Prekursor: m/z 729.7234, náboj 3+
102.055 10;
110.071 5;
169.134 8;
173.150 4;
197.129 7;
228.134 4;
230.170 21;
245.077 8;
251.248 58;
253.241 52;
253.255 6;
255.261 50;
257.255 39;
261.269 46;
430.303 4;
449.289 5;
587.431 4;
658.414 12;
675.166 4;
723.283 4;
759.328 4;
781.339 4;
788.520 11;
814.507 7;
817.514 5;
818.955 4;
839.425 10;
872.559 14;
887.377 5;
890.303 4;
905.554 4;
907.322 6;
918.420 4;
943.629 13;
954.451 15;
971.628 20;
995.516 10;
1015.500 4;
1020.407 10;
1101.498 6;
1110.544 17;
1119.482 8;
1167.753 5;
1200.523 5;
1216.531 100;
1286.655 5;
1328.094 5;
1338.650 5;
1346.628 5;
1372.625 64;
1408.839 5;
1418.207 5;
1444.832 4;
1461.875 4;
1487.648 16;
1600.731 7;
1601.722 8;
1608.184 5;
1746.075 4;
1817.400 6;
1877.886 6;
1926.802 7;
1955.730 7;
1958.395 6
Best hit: (tmt)-K(tmt)LDGVPVIREEDDED
Estimated confidence: high, 99%
Alternative assignments: none found
PTMs: a TMT 6/10/11-plex tag on the N-terminus and a TMT 6/10/11-plex tag on K1 | Intensity explained: 39% | Bonds covered: 8 of 14 | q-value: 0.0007 | Protein: Dynein axonemal light chain 1 (MGAL_10B006083, A0A8B6GI86) | Protein positions: 176-190 | Species: Mytilus galloprovincialis | Observed mass: 2186.148 Da
Identified fragments:
ion	m/z
y(10)	1216.531
y(12)	1372.625
intact tag	230.170
b(5)	971.628
y(13)	1487.648
b(4)	872.559
a(5)	943.629
Imm-E	102.055
y(8)	1020.407
y(14) M+1	1601.722
y(9)	1119.482
y(2)-H2O	245.077
y(14)	1600.731
y(7)	907.322
b(7)	1167.753
y(7)-NH3	890.303
b(1)	587.431

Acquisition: Species sampled: Mytilus galloprovincialis. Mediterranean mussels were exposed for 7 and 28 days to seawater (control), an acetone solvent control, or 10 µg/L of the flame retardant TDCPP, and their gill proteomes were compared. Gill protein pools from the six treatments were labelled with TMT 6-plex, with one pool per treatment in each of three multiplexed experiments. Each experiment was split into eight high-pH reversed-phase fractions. Digestion enzyme: trypsin. Run on LTQ Orbitrap Elite.